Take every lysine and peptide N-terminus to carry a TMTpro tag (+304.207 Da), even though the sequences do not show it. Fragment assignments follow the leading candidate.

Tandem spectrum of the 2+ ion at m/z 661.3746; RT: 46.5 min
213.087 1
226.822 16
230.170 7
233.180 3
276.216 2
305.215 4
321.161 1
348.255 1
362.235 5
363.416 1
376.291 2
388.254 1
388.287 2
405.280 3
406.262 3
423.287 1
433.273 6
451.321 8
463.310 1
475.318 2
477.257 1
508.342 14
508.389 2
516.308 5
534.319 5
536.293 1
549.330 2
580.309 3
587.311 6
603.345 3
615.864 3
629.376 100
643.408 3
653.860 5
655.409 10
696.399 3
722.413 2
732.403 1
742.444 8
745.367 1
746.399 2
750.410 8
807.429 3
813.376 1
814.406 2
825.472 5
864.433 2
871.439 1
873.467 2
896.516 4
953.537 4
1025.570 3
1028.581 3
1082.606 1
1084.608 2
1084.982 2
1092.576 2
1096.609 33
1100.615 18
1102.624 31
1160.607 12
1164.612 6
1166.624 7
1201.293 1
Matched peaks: [(451.32, "y1 +K"), (508.34, "y2 +G"), (655.41, "y3 +F"), (742.44, "y4 +S"), (362.24, "b1 +G"), (433.27, "b2 +A"), (580.31, "b3 +M(ox)"), (814.41, "b5 +SF"), (871.44, "b6 +G"), (896.52, "y6-CH4SO"), (516.31, "b3-CH4SO"), (603.35, "b4-CH4SO"), (750.41, "b5-CH4SO"), (807.43, "b6-CH4SO"), (405.28, "a2"), (629.38, "prec-CH4SO^2"), (305.22, "whole tag")]
Peptide call: GAM(ox)SFGK (probable, 90%)
Modified residues: oxidation on M3; Chemical formula: C46[13C]14H98N10[15N]4O16S; Monoisotopic mass: 1320.7357 Da; Bond coverage: 6 of 6; Measured neutral mass: 1320.735 Da

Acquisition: Digestion of the proteins employed trypsin. Mass spectrometer used: Orbitrap Fusion Lumos.